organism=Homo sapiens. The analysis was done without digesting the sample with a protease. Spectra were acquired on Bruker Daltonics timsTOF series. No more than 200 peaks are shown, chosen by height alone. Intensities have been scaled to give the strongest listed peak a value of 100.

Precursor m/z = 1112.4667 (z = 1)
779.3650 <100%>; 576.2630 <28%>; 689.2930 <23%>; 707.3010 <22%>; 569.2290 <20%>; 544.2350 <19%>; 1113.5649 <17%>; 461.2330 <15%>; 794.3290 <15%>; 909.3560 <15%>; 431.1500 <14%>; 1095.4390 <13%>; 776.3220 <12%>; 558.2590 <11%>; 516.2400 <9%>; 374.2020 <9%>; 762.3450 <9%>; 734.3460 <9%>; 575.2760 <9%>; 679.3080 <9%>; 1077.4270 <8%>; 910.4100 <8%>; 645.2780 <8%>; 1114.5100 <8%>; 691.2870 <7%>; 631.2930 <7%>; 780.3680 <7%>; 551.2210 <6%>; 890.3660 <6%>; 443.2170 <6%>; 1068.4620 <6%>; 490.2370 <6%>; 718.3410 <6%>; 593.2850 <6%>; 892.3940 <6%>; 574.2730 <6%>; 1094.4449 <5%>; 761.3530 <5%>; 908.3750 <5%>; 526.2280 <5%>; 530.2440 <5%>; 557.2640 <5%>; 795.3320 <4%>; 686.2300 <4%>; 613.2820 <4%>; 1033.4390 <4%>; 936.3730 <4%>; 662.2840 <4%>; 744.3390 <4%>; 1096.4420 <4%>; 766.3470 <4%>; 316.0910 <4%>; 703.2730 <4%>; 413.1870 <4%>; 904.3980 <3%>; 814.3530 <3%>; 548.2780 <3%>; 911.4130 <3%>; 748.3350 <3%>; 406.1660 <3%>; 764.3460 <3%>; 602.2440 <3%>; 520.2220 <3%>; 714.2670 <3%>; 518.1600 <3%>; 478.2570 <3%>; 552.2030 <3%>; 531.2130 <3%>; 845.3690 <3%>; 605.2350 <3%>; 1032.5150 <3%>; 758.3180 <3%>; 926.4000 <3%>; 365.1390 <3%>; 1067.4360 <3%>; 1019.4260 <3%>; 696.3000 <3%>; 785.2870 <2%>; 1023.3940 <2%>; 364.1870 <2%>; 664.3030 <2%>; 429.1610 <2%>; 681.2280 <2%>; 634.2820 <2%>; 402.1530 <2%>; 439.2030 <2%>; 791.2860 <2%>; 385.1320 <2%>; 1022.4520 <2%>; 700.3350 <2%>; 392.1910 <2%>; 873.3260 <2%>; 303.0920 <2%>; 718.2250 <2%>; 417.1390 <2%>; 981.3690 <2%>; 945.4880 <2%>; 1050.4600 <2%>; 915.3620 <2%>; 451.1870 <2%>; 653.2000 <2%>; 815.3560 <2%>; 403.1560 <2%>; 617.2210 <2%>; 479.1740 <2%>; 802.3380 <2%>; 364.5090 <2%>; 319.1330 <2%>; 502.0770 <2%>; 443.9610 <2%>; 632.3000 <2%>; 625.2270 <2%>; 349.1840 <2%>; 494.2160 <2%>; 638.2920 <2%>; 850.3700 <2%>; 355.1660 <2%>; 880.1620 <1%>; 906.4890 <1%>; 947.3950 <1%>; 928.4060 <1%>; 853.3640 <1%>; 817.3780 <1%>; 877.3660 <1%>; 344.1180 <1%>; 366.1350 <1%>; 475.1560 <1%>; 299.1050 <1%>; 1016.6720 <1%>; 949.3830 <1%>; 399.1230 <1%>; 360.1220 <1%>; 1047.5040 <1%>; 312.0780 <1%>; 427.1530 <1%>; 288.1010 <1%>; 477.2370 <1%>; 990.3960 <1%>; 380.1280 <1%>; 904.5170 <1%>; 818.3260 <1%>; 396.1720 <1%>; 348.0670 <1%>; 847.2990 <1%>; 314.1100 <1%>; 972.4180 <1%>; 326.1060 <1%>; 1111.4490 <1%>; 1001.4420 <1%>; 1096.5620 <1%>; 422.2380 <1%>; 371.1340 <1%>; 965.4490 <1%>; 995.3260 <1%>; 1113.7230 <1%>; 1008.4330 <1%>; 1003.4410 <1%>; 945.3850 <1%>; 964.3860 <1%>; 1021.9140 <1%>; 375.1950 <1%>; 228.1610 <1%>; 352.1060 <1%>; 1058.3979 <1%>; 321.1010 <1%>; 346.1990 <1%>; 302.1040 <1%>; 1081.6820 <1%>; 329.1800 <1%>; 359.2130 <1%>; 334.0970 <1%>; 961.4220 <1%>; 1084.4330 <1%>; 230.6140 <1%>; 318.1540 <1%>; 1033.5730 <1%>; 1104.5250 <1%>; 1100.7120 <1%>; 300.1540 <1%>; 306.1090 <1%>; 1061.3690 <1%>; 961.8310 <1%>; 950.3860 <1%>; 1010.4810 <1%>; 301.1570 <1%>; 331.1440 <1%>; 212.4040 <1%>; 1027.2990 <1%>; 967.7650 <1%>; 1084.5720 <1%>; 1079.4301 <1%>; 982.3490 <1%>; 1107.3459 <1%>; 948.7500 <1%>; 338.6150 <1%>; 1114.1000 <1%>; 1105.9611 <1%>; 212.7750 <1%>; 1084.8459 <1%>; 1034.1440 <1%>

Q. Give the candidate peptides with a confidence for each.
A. {"DSMPLYSNW": "very strong"}

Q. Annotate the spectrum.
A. a3 306.1090, y2 319.1330, b3 334.0970, int. LYS 364.1870, int. YSN 365.1390, int. PLY 374.2020, a4 403.1560, y3 406.1660, b4 431.1500, int. PLYS 461.2330, a5 516.2400, b5-H2O 526.2280, b5 544.2350, y4-H2O 551.2210, y4-NH3 552.2030, y4 569.2290, int. PLYSN 575.2760, y5-H2O 664.3030, a6 679.3080, b6-H2O 689.2930, b6 707.3010, y6-H2O 761.3530, y6-NH3 762.3450, b7-H2O 776.3220, y6 779.3650, y6 isotope 780.3680, b7 794.3290, b7 isotope 795.3320, b8-H2O 890.3660, y7-H2O 892.3940, b8 908.3750, y7 910.4100, y7 isotope 911.4130, precursor-H2O 1094.4449, precursor-NH3 1095.4390, precursor-NH3 isotope 1096.4420

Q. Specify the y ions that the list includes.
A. y2, y3, y4, y6 and y7.

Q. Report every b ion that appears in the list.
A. b3, b4, b5, b6, b7 and b8.